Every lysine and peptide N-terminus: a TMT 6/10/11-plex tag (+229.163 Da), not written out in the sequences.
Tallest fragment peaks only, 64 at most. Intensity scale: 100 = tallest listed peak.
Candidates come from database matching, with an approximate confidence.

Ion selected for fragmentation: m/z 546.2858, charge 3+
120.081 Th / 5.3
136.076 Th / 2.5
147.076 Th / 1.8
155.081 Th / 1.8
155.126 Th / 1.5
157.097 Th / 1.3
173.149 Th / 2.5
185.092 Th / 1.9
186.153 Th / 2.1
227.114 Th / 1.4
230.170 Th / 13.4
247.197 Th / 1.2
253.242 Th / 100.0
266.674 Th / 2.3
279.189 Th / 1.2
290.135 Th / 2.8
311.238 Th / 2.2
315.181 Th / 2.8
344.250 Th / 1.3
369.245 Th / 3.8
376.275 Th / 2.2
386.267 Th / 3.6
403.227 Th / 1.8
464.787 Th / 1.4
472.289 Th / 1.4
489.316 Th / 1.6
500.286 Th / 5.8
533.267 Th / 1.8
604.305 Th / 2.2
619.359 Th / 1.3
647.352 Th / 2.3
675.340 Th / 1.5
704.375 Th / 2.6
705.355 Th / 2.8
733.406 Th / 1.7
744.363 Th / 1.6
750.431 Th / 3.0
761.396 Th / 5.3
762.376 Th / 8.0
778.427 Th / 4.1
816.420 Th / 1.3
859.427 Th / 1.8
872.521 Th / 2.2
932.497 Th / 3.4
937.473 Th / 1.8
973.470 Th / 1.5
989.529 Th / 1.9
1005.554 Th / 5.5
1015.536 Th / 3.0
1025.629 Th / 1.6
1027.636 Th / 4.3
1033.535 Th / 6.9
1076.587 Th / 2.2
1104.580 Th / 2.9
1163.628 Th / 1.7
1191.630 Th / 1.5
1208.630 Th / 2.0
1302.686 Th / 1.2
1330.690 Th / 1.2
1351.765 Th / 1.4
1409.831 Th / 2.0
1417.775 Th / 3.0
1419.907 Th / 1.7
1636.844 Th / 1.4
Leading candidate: RMFGGPGTASRPSS, very high
Share of listed intensity explained: 36%
Backbone bonds with an ion: 8 of 13
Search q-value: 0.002
Organism: Homo sapiens
Fragment assignments: immonium F (120.081), cleaved tag (230.170), y3 (290.135), b1 (386.267), a2 (489.316), b2-NH3 (500.286), y5 (533.267), y6 (604.305), b3-NH3 (647.352), b4-NH3 (704.375), y7 (705.355), y8-H2O (744.363), a5 (750.431), b5-NH3 (761.396), y8 (762.376), b5 (778.427), y9 (859.427), b7 (932.497), y11 (973.470), a8 (1005.554), b8-H2O (1015.536), b8 (1033.535), a9 (1076.587), b9 (1104.580), b11-NH3 (1330.690), precursor (1636.844)

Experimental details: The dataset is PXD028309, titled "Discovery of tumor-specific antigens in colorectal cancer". The sample under study is from Homo sapiens. Experimental condition: material: colon tissue (tumor and matched normal adjacent tissue); clinical group: colorectal cancer patient; extract: MHC class I immunoprecipitation (W6/32); tmt channels: normal adjacent tissue (126) and tumor (127N). Protease: trypsin. The peptides were measured on Orbitrap Exploris 480.